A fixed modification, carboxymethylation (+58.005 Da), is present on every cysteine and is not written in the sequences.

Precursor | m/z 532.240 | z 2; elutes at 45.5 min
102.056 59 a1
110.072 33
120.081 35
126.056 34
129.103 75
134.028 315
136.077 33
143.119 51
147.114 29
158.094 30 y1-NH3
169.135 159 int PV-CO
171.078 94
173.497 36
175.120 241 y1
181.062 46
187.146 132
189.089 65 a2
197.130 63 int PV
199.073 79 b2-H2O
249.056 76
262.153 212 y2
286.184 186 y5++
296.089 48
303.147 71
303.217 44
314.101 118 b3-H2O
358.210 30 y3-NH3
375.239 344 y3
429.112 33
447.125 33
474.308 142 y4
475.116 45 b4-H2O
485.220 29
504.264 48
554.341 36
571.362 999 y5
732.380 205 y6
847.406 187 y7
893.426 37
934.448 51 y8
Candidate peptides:
1) ESDCPVLSR [confident, 99%]
Elemental formula: C42H70N12O18S | Explained intensity: 70% | Measured neutral mass: 1062.465 Da

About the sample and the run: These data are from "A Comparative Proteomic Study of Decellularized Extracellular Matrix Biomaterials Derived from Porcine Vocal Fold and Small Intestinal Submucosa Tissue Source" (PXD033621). Sampled organism(s): Sus scrofa. Conditions of this sample: material: small intestinal submucosa; treatment: decellularized (commercial). Digestion was done with trypsin. Recorded on Orbitrap Fusion.